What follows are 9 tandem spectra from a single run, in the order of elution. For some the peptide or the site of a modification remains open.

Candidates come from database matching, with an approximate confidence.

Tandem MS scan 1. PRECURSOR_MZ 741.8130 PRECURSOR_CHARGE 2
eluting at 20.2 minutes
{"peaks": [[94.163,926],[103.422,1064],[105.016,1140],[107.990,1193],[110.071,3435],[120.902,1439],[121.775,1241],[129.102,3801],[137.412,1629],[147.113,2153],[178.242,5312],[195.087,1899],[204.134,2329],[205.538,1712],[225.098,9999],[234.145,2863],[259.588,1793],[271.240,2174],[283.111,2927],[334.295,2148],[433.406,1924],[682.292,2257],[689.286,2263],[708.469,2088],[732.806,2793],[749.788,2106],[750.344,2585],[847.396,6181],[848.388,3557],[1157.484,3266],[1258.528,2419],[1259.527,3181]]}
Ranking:
1. SHTEMQGYETDGK, probability 0.75
Assignments: 110.071 (imm H) | 129.102 (y1-H2O) | 147.113 (y1) | 204.134 (y2) | 225.098 (b2) | 689.286 (y12-H2O^2+) | 732.806 (precursor-H2O^2+) | 1157.484 (y10) | 1258.528 (y11) | 1259.527 (y11 M+1)

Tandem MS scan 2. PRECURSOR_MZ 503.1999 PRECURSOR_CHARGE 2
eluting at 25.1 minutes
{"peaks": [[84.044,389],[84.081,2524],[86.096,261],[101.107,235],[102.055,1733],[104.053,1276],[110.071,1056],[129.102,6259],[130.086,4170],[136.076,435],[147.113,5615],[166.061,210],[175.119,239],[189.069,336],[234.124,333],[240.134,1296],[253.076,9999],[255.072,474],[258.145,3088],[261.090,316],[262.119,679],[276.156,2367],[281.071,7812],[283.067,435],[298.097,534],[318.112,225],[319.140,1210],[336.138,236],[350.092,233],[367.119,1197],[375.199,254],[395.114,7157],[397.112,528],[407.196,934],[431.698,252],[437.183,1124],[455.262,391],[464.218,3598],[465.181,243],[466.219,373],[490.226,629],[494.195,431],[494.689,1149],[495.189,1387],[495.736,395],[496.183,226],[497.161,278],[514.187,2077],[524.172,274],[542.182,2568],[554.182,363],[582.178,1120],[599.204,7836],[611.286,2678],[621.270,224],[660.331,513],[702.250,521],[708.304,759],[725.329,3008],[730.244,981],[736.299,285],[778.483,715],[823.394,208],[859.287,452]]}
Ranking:
1. C(+39.99)HNFGMEK, probability 0.90
Modified residues: cyclised carbamidomethylation on C1
Mass error: +0.8 ppm
Explained intensity: 89%
Bond coverage: 7 of 7
Order not fixed by the main ion series: none
Assignments: 84.044 (imm E-H2O) | 84.081 (imm K-NH3) | 101.107 (imm K) | 102.055 (imm E) | 104.053 (imm M) | 110.071 (imm H) | 129.102 (y1-H2O) | 130.086 (y1-NH3) | 147.113 (y1) | 189.069 (GM internal) | 234.124 (NF-CO internal) | 253.076 (a2) | 258.145 (y2-H2O) | 261.090 (ME internal) | 262.119 (NF internal) | 276.156 (y2) | 281.071 (b2) | 318.112 (GME internal) | 319.140 (NFG internal) | 336.138 (FGM internal) | 367.119 (a3) | 395.114 (b3) | 407.196 (y3) | 431.698 (y7^2+) | 464.218 (y4) | 465.181 (FGME internal) | 494.195 (precursor-H2O^2+) | 494.689 (precursor-NH3^2+) | 495.189 (precursor-NH3^2+ M+1) | 514.187 (a4) | 524.172 (b4-H2O) | 542.182 (b4) | 582.178 (b5-NH3) | 599.204 (b5) | 611.286 (y5) | 702.250 (a6) | 708.304 (y6-NH3) | 725.329 (y6) | 730.244 (b6) | 859.287 (b7)

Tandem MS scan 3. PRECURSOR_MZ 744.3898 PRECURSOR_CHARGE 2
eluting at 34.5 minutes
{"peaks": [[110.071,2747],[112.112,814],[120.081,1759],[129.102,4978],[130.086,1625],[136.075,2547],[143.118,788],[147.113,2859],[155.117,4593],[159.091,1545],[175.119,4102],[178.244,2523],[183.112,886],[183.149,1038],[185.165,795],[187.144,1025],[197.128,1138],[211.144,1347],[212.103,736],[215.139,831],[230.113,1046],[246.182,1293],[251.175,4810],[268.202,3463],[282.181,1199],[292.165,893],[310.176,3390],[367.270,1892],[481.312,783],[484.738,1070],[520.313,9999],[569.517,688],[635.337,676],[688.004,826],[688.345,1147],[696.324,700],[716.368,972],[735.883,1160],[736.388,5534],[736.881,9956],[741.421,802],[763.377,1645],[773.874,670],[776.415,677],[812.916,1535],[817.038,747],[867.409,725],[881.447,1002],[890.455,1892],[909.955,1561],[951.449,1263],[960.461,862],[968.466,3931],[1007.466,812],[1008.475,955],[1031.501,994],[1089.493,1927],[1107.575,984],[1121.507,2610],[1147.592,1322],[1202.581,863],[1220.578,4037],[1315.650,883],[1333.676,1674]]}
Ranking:
1. (+26.02)-IKVNGEDADPLYK, probability 0.85
Modified residues: an acetaldehyde adduct on the N-terminus
Mass error: -1.1 ppm
Explained intensity: 44%
Bond coverage: 7 of 12
Order not fixed by the main ion series: I1-K2, G5-A8, P10-L11
Assignments: 112.112 (a1) | 129.102 (y1-H2O) | 130.086 (y1-NH3) | 136.075 (imm Y) | 147.113 (y1) | 251.175 (b2-NH3) | 268.202 (b2) | 292.165 (y2-H2O) | 310.176 (y2) | 367.270 (b3) | 481.312 (b4) | 484.738 (b9^2+) | 520.313 (y4) | 635.337 (y5) | 735.883 (precursor-NH3^2+) | 951.449 (b9-NH3) | 968.466 (b9) | 1007.466 (y9) | 1008.475 (y9 M+1) | 1121.507 (y10) | 1220.578 (y11)

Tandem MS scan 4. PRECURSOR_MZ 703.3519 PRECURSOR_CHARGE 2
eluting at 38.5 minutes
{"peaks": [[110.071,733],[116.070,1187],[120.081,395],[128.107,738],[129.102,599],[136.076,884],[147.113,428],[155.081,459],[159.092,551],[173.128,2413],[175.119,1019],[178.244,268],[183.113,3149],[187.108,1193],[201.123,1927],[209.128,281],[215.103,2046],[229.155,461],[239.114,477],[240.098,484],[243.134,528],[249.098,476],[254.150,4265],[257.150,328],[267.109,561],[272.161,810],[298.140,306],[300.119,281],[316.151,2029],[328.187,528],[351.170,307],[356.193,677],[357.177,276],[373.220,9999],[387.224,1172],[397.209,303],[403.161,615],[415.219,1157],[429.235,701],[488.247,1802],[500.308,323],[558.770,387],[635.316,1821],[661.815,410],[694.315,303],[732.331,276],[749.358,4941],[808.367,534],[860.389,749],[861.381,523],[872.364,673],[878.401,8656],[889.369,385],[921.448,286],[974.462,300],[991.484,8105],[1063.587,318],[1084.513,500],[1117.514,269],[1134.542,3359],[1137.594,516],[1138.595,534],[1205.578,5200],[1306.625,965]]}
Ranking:
1. VTAE(+14.02)LENFDPTR, probability 0.90
Modified residues: methylation on E4
Mass error: +0.5 ppm
Explained intensity: 84%
Bond coverage: 10 of 11
Order not fixed by the main ion series: P10-T11
Assignments: 120.081 (imm F) | 173.128 (a2) | 175.119 (y1) | 183.113 (b2-H2O) | 187.108 (AE(+14.02)-CO internal) | 201.123 (b2) | 215.103 (AE(+14.02) internal) | 229.155 (E(+14.02)L-CO internal) | 243.134 (LE internal) | 254.150 (b3-H2O) | 257.150 (E(+14.02)L internal) | 272.161 (b3) | 298.140 (TAE(+14.02)-H2O internal) | 316.151 (TAE(+14.02) internal) | 328.187 (AE(+14.02)L internal) | 356.193 (y3-NH3) | 357.177 (LEN internal) | 373.220 (y3) | 387.224 (a4) | 397.209 (b4-H2O) | 415.219 (b4) | 429.235 (TAE(+14.02)L internal) | 488.247 (y4) | 558.770 (y9-H2O^2+) | 635.316 (y5) | 732.331 (y6-NH3) | 749.358 (y6) | 860.389 (y7-H2O) | 861.381 (y7-NH3) | 878.401 (y7) | 974.462 (y8-NH3) | 991.484 (y8) | 1117.514 (y9-NH3) | 1134.542 (y9) | 1205.578 (y10) | 1306.625 (y11)

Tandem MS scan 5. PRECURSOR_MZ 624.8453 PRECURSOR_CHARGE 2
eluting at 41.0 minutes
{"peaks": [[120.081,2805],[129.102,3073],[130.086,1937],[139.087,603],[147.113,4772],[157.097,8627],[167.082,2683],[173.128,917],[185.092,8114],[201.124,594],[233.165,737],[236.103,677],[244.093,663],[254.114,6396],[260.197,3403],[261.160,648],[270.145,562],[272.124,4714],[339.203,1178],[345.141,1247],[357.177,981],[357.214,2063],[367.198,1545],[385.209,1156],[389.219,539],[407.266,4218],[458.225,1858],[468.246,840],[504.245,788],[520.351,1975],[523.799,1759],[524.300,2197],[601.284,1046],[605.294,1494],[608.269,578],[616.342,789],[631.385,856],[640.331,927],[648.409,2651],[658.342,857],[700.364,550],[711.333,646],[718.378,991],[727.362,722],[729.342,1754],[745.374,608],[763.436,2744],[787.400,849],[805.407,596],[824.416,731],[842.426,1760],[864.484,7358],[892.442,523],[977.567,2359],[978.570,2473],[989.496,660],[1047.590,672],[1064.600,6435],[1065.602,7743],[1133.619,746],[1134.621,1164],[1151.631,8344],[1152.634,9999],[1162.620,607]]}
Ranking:
1. PSSLTDQLFIK, probability 0.99
Modified residues: none
Mass error: -0.1 ppm
Explained intensity: 90%
Bond coverage: 10 of 10
Order not fixed by the main ion series: none
Assignments: 120.081 (imm F) | 129.102 (y1-H2O) | 130.086 (y1-NH3) | 147.113 (y1) | 157.097 (a2) | 167.082 (b2-H2O) | 173.128 (SL-CO internal) | 185.092 (b2) | 201.124 (SL internal) | 233.165 (LF-CO internal) | 244.093 (DQ internal) | 254.114 (b3-H2O) | 260.197 (y2) | 261.160 (LF internal) | 272.124 (b3) | 345.141 (TDQ internal) | 357.177 (DQL internal) | 357.214 (a4) | 367.198 (b4-H2O) | 385.209 (b4) | 389.219 (QLF internal) | 407.266 (y3) | 458.225 (LTDQ internal) | 468.246 (b5-H2O) | 504.245 (DQLF internal) | 520.351 (y4) | 523.799 (y9-H2O^2+) | 524.300 (y9-H2O^2+ M+1) | 601.284 (b6) | 631.385 (y5-NH3) | 648.409 (y5) | 711.333 (b7-H2O) | 729.342 (b7) | 763.436 (y6) | 824.416 (b8-H2O) | 842.426 (b8) | 864.484 (y7) | 977.567 (y8) | 978.570 (y8 M+1) | 989.496 (b9) | 1064.600 (y9) | 1065.602 (y9 M+1) | 1133.619 (y10-H2O) | 1151.631 (y10) | 1152.634 (y10 M+1)

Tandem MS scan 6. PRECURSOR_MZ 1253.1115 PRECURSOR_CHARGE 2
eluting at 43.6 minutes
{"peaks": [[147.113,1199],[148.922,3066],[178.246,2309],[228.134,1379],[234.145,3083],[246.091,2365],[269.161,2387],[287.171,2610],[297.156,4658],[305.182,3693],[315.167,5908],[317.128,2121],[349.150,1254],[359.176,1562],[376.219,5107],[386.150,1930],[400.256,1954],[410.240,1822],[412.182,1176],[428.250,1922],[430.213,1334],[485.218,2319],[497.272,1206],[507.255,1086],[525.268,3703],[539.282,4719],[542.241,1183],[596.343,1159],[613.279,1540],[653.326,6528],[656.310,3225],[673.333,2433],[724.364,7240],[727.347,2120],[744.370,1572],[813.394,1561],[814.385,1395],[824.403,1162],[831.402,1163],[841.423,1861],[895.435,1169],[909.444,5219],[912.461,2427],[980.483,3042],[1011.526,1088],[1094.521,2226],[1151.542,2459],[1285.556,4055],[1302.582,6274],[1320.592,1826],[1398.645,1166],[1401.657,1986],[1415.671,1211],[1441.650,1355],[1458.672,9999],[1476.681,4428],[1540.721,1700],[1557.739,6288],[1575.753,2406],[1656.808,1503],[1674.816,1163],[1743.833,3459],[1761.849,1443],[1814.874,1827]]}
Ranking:
1. SGSIIN(+0.98)MASVVGVHGNAGQANYAASK selected as M+1, probability 0.85
Modified residues: deamidation on N6
Explained intensity: 29%
Bond coverage: 11 of 25
Order not fixed by the main ion series: S1-H14, G18-Q19
Assignments: 147.113 (y1) | 234.145 (y2) | 287.171 (y3-H2O) | 305.182 (y3) | 349.150 (ANY internal) | 376.219 (y4) | 539.282 (y5) | 653.326 (y6) | 724.364 (y7) | 909.444 (y9) | 980.483 (y10) | 1094.521 (y11) | 1151.542 (y12)

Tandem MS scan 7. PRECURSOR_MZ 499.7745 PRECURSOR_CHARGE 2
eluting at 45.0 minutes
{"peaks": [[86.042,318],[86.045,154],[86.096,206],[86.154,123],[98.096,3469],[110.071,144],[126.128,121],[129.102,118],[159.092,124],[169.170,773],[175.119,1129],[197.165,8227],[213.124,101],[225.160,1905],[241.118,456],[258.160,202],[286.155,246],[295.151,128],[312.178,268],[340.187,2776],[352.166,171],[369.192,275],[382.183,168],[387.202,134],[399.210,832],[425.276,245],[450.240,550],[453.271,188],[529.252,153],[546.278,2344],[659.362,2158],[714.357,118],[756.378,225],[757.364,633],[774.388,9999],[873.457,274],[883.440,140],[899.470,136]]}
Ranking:
1. (+26.02)-VVDIFSHR, probability 0.45
Assignments: 86.096 (imm L/I) | 98.096 (a1) | 110.071 (imm H) | 175.119 (y1) | 197.165 (a2) | 225.160 (b2) | 295.151 (y2-NH3) | 312.178 (y2) | 340.187 (b3) | 382.183 (y3-NH3) | 399.210 (y3) | 425.276 (a4) | 453.271 (b4) | 529.252 (y4-NH3) | 546.278 (y4) | 659.362 (y5) | 756.378 (y6-H2O) | 757.364 (y6-NH3) | 774.388 (y6) | 873.457 (y7)

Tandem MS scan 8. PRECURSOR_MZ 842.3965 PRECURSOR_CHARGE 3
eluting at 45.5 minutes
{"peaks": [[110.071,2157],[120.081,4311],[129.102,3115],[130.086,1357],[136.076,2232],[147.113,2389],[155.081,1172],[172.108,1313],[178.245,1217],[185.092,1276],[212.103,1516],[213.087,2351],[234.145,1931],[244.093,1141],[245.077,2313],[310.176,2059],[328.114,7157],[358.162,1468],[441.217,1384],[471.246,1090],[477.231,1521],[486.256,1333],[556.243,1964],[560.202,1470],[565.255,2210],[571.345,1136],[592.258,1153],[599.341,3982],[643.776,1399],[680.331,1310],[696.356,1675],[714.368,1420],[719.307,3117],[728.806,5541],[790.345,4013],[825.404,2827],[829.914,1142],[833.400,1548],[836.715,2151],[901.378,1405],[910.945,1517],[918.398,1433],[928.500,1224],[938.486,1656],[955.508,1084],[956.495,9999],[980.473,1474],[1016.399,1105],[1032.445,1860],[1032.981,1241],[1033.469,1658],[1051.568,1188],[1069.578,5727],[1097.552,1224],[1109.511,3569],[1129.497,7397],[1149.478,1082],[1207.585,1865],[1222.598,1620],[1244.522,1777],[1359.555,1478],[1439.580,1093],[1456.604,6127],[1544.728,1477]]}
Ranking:
1. KEDLLN(+0.98)EIIPDDPNQAYDMYK, probability 0.98
Modified residues: deamidation on N6
Mass error: -0.1 ppm
Explained intensity: 71%
Bond coverage: 16 of 20
Order not fixed by the main ion series: K1-L4, E7-I8
Assignments: 129.102 (y1-H2O) | 130.086 (y1-NH3) | 136.076 (imm Y) | 147.113 (y1) | 185.092 (PD-CO internal) | 212.103 (PN internal) | 213.087 (PD internal) | 245.077 (ED internal) | 310.176 (y2) | 328.114 (PDD internal) | 358.162 (EDL internal) | 441.217 (y3) | 471.246 (EDLL internal) | 486.256 (b4) | 556.243 (y4) | 565.255 (y9^2+) | 571.345 (a5) | 599.341 (b5) | 696.356 (b6-H2O) | 714.368 (b6) | 719.307 (y5) | 728.806 (y12^2+) | 790.345 (y6) | 825.404 (b7-H2O) | 836.715 (precursor-NH3^3+) | 901.378 (y7-NH3) | 918.398 (y7) | 928.500 (a8) | 938.486 (b8-H2O) | 956.495 (b8) | 1032.445 (y8) | 1051.568 (b9-H2O) | 1069.578 (b9) | 1129.497 (y9) | 1244.522 (y10) | 1359.555 (y11) | 1439.580 (y12-NH3) | 1456.604 (y12)

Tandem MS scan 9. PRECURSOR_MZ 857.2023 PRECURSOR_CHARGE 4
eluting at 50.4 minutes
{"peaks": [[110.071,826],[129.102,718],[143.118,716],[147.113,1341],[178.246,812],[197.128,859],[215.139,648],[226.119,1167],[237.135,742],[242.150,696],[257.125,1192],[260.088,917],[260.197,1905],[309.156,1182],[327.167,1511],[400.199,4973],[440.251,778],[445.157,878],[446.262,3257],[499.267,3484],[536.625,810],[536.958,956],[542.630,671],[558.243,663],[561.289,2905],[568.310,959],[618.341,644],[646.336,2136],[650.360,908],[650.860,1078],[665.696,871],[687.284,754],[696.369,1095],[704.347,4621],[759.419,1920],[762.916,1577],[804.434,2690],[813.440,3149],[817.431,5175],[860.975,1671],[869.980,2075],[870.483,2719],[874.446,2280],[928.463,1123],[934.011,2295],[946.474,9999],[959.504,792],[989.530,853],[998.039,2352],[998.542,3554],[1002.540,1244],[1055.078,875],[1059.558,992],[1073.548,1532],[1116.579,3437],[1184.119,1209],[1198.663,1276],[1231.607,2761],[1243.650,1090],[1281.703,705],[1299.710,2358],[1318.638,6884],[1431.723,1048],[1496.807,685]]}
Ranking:
1. VYHVFLDKPVTPQTLQQISDGIELE(+14.02)DGEIK, probability 0.90
Modified residues: methylation on E25
Mass error: +1.0 ppm
Explained intensity: 92%
Bond coverage: 24 of 29
Order not fixed by the main ion series: V1-H3, P9-V10, P12-Q13, G27-E28
Assignments: 110.071 (imm H) | 129.102 (y1-H2O) | 147.113 (y1) | 197.128 (PV internal) | 215.139 (TL internal) | 226.119 (PQ internal) | 237.135 (HV internal) | 242.150 (LQ internal) | 257.125 (QQ internal) | 260.088 (SDG internal) | 260.197 (y2) | 309.156 (TPQ-H2O internal) | 327.167 (TPQ internal) | 400.199 (b3) | 440.251 (DKPV internal) | 445.157 (E(+14.02)DGE internal) | 446.262 (y4) | 499.267 (b4) | 542.630 (b14^3+) | 561.289 (y5) | 568.310 (PQTLQ internal) | 618.341 (a5) | 646.336 (b5) | 650.360 (b11^2+) | 650.860 (b11^2+ M+1) | 665.696 (b17^3+) | 696.369 (PQTLQQ internal) | 704.347 (y6) | 759.419 (b6) | 762.916 (b13^2+) | 804.434 (b14-H2O^2+) | 813.440 (b14^2+) | 817.431 (y7) | 860.975 (b15-H2O^2+) | 869.980 (b15^2+) | 870.483 (b15^2+ M+1) | 874.446 (b7) | 928.463 (y8-H2O) | 934.011 (b16^2+) | 946.474 (y8) | 989.530 (b17-NH3^2+) | 998.039 (b17^2+) | 998.542 (b17^2+ M+1) | 1002.540 (b8) | 1059.558 (y9) | 1116.579 (y10) | 1184.119 (b21^2+) | 1198.663 (b10) | 1231.607 (y11) | 1281.703 (b11-H2O) | 1299.710 (b11) | 1318.638 (y12) | 1431.723 (y13)

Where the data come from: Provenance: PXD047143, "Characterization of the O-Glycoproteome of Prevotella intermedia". The sample material stems from Prevotella intermedia ATCC 25611 = DSM 20706. Sample conditions: strain: ATCC 25611. The peptides result from digestion with trypsin. Spectra were acquired by HCD fragmentation; the instrument was Orbitrap Fusion Lumos.